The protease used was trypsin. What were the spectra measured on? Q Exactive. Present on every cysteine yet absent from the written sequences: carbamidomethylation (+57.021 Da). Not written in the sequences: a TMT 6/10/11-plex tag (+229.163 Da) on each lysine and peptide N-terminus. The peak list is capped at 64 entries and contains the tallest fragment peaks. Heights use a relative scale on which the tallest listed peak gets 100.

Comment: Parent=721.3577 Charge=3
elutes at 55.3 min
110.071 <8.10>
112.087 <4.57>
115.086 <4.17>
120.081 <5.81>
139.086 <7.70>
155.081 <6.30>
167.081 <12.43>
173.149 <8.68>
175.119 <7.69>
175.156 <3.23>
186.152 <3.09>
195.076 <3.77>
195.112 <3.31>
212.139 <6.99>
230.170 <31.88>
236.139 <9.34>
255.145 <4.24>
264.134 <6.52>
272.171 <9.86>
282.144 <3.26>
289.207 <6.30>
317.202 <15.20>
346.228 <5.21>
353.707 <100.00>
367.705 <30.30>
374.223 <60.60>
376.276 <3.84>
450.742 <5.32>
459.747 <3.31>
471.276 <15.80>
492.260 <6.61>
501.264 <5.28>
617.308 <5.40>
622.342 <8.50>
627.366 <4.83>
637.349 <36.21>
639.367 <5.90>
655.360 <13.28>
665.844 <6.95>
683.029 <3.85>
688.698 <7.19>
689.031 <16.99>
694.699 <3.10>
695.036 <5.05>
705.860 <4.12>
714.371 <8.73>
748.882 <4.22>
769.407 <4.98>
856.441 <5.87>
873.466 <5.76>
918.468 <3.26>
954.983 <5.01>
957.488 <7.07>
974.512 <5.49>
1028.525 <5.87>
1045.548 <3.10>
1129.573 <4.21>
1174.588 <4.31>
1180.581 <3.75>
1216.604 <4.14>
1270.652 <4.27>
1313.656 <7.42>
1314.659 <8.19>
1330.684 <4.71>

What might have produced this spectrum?
SGPPS[+79.9663]PPSTATSFGGPRPR
Est. probability: 0.99
Next best: none close

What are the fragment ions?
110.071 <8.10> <n/a>
112.087 <4.57> <imm R-NH3>
115.086 <4.17> <n/a>
120.081 <5.81> <imm F>
139.086 <7.70> <n/a>
155.081 <6.30> <GP internal>
167.081 <12.43> <n/a>
173.149 <8.68> <n/a>
175.119 <7.69> <y1>
175.156 <3.23> <n/a>
186.152 <3.09> <n/a>
195.076 <3.77> <n/a>
195.112 <3.31> <PP internal>
212.139 <6.99> <n/a>
230.170 <31.88> <whole tag>
236.139 <9.34> <n/a>
255.145 <4.24> <y2-NH3>
264.134 <6.52> <PPS-H2O internal>
272.171 <9.86> <y2>
282.144 <3.26> <PPS internal>
289.207 <6.30> <a1>
317.202 <15.20> <b1>
346.228 <5.21> <a2>
353.707 <100.00> <n/a>
367.705 <30.30> <n/a>
374.223 <60.60> <b2>
376.276 <3.84> <n/a>
450.742 <5.32> <n/a>
459.747 <3.31> <n/a>
471.276 <15.80> <b3>
492.260 <6.61> <n/a>
501.264 <5.28> <n/a>
617.308 <5.40> <n/a>
622.342 <8.50> <y6-NH3>
627.366 <4.83> <n/a>
637.349 <36.21> <b5-H3PO4>
639.367 <5.90> <y6>
655.360 <13.28> <n/a>
665.844 <6.95> <y13 2+>
683.029 <3.85> <n/a>
688.698 <7.19> <p-H3PO4 3+>
689.031 <16.99> <p-H3PO4 3+ isotope>
694.699 <3.10> <n/a>
695.036 <5.05> <n/a>
705.860 <4.12> <y14-NH3 2+>
714.371 <8.73> <y14 2+>
748.882 <4.22> <y15-H3PO4 2+>
769.407 <4.98> <y7-NH3>
856.441 <5.87> <y8-NH3>
873.466 <5.76> <y8>
918.468 <3.26> <n/a>
954.983 <5.01> <n/a>
957.488 <7.07> <y9-NH3>
974.512 <5.49> <y9>
1028.525 <5.87> <y10-NH3>
1045.548 <3.10> <y10>
1129.573 <4.21> <y11-NH3>
1174.588 <4.31> <n/a>
1180.581 <3.75> <n/a>
1216.604 <4.14> <y12-NH3>
1270.652 <4.27> <n/a>
1313.656 <7.42> <y13-NH3>
1314.659 <8.19> <y13-NH3 isotope>
1330.684 <4.71> <y13>

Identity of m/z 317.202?
m/z 317.202 = b1; the first residue (S), charge 1+.